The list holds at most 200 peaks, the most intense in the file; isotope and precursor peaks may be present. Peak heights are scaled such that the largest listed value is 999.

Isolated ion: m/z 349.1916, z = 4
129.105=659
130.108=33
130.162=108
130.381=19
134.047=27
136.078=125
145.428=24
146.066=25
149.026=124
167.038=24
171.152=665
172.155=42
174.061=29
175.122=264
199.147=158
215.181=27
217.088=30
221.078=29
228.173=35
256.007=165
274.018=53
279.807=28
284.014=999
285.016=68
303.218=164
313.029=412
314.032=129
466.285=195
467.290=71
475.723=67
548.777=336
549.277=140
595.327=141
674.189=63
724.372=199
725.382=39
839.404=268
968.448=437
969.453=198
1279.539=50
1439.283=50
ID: VVVKEDEEYKR
Match confidence: 0.99
Modified residues: none
Molecular formula: C61H100N16O21
Calculated monoisotopic mass: 1392.7249 Da
Intensity explained: 52%
From protein: Acetyl-CoA acetyltransferase, mitochondrial (ACAT1, P24752)
Organism: Homo sapiens
Precursor neutral mass: 1392.737 Da
Order not shown by the fragments: none
Ions assigned: 136.08 imm(Y), 171.15 a2+, 172.16 a2+ isotope, 175.12 y1+, 199.15 b2+, 228.17 int VK, 303.22 y2+, 466.29 y3+, 467.29 y3+ isotope, 475.72 y7-H2O++, 548.78 y8++, 549.28 y8++ isotope, 595.33 y4+, 724.37 y5+, 839.40 y6+, 968.45 y7+, 969.45 y7+ isotope

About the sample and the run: This sample is of Homo sapiens origin. The fragmentation method was HCD.